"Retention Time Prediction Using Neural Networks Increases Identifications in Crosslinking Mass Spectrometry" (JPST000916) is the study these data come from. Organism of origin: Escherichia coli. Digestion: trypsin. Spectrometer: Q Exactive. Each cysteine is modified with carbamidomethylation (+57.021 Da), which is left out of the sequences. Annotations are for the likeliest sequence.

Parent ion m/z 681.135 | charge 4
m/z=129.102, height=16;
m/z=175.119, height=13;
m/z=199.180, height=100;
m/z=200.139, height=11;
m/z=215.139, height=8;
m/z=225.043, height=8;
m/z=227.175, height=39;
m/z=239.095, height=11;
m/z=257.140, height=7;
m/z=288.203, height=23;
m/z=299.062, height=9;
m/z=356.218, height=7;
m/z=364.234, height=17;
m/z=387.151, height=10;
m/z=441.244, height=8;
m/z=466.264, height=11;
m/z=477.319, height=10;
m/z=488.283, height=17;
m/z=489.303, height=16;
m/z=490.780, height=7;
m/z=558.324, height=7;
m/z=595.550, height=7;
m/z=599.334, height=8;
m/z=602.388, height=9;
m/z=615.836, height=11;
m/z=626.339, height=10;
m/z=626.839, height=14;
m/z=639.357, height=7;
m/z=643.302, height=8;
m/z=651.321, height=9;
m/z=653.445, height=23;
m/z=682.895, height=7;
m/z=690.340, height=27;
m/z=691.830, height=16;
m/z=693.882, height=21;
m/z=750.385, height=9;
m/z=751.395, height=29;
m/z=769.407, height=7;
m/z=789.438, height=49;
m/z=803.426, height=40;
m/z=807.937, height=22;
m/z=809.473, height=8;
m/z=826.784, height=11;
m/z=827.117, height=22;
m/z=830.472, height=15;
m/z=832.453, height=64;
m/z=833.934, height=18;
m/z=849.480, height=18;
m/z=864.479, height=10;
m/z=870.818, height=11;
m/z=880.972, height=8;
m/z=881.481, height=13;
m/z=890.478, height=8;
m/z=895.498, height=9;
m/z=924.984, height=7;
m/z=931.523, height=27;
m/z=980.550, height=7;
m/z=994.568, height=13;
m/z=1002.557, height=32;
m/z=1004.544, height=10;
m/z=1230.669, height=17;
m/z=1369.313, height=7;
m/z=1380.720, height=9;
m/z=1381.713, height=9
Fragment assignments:
- y(1) +R, 175.119
- y(2) +L, 288.203
- y(4) +AE, 488.283
- y(6) +SD, 690.340
- y(7) +I, 803.426
- y(8) +K, 931.523
- y(8)++, 466.264
- y(9) +A, 1002.557
- y(10)++ +I, 558.324
- y(11) +D, 1230.669
- y(11)++, 615.836
- y(13)++ +GV, 693.882
- y(14)++ +D, 751.395
- y(15)++ +I, 807.937
- y(16)++ +L, 864.479
- y(22)+++, 789.438
- y(23)+++ +E, 832.453
- b(2) +LI, 227.175
- b(3) +E, 356.218
- b(8), 895.498
- b(9) +V, 994.568
- a(2), 199.180
- int. AK, 200.139
- int. DGVD, 387.151
- int. PTRGQV, 639.357
Sequence: LIEPTRGQVLIDGVDIAKISDAELR [very strong]
PTMs: none; Formula: C119H205N33O39; Calculated mass: 2720.5072 Da; Intensity explained: 59%; Bond coverage: 16 of 24; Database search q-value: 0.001; Neutral mass: 2720.511 Da; Order not fixed by the main ion series: P4-Q8, G13-V14, S20-D21, A22-E23